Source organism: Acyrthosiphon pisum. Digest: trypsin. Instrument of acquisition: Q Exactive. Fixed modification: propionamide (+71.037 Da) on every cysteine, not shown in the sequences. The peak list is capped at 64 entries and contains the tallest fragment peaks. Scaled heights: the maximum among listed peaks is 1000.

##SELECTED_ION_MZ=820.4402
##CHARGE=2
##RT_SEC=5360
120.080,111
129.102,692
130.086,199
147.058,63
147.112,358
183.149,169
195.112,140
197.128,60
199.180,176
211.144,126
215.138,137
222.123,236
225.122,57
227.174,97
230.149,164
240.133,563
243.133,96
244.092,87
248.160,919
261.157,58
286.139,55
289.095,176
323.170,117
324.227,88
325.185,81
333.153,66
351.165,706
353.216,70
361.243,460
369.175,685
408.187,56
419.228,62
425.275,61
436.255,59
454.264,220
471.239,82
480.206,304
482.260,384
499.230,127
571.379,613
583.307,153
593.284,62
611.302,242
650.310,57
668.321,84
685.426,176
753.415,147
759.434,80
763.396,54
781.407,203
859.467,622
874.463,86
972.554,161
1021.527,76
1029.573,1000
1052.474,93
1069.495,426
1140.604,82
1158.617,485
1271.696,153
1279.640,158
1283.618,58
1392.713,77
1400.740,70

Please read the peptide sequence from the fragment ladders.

Neutral mass 1638.866 Da (precursor m/z 820.4402, 2+).

Starting from water plus a proton (19.018), the y series reads from the C-terminus:
y1 147.112: +128.094 = K
y2 248.160: +101.048 = T
y3 361.243: +113.083 = L/I
y5 571.379: +210.136 = a gap, perhaps L/I + P
y6 685.426: +114.047 = N
y7 859.467: +174.041 = C(+71.04)
y8 972.554: +113.087 = L/I
y9 1029.573: +57.019 = G
y10 1158.617: +129.044 = E
y11 1271.696: +113.079 = L/I
y12 1400.740: +129.044 = E
Taking the last y ion from MH+ leaves 239.13 = a gap of unknown composition

b series, read from the N-terminus, beginning at a proton (1.007):
b 240.133: +239.126 = a gap of unknown composition
b 369.175: +129.042 = E
b 482.260: +113.085 = L/I
b 611.302: +129.042 = E
b 668.321: +57.019 = G
b 781.407: +113.086 = L/I
b 1069.495: +288.088 = a gap, perhaps C(+71.04) + N
b 1279.640: +210.145 = a gap, perhaps L/I + P
b 1392.713: +113.073 = L/I
Interval from the last b ion to the full peptide (MH+ less H2O): 229.15 = a gap, perhaps K + T

What the steps support is <239.126>ELEGLCN<210.145>LTK; they leave the rest open. L = Leu or Ile.

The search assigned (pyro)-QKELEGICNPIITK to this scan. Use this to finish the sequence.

(pyro)-QK accounts for the 239.126 gap (calc. 239.127).
PI accounts for the 210.145 gap (calc. 210.137).
Its calculated mass is 1638.865 Da, and the precursor gives 1638.866.

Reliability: firm
Fragment matches: 129.102 (y1-H2O), 130.086 (y1-NH3), 147.112 (y1), 183.149 (int. PI-CO), 197.128 (int. IT-H2O), 199.180 (int. II-CO), 211.144 (int. PI), 215.138 (int. IT), 222.123 (b2-H2O), 225.122 (int. EL-H2O), 227.174 (int. II), 230.149 (y2-H2O), 240.133 (b2), 243.133 (int. EL), 248.160 (y2), 289.095 (int. CN), 324.227 (int. PII), 325.185 (int. NPI), 351.165 (b3-H2O), 361.243 (y3), 369.175 (b3), 425.275 (int. PIIT), 454.264 (a4), 482.260 (b4), 499.230 (int. ICNP), 571.379 (y5), 583.307 (a5), 611.302 (b5), 650.310 (b6-H2O), 668.321 (b6), 685.426 (y6), 753.415 (a7), 763.396 (b7-H2O), 781.407 (b7), 859.467 (y7), 972.554 (y8), 1029.573 (y9), 1052.474 (b9-NH3), 1069.495 (b9), 1140.604 (y10-H2O), 1158.617 (y10), 1271.696 (y11), 1279.640 (b11), 1392.713 (b12), 1400.740 (y12)